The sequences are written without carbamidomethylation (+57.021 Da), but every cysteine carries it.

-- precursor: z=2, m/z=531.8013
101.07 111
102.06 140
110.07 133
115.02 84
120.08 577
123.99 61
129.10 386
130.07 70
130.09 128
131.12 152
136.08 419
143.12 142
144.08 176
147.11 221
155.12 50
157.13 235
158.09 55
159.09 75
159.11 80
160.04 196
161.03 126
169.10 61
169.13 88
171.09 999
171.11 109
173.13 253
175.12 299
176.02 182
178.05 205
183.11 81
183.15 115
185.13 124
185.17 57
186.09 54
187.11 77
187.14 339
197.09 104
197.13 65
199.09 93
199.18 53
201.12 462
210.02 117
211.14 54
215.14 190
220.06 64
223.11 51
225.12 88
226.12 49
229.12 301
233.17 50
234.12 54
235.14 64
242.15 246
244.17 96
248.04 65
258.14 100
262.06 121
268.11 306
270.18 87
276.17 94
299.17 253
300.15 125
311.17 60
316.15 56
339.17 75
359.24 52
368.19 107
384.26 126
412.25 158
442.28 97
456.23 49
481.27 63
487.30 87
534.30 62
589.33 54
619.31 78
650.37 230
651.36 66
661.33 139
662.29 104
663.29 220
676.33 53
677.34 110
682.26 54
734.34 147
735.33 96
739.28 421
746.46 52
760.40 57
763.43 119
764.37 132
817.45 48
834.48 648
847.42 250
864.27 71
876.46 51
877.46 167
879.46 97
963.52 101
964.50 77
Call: VEALYQALR [0.99]
Chemical formula: C48H79N13O14 | Error: +1.0 ppm | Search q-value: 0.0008
Peak identities: 101.07 [imm Q], 102.06 [imm E], 136.08 [imm Y], 158.09 [y(1)-NH3], 175.12 [y(1)], 201.12 [a(2)], 229.12 [b(2)], 300.15 [b(3)], 359.24 [y(3)], 487.30 [y(4)], 817.45 [y(7)-NH3], 834.48 [y(7)], 963.52 [y(8)]

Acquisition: Enzyme: trypsin. The peak lists were processed by MaxQuant, which moves fragments of known charge to their 1+ m/z.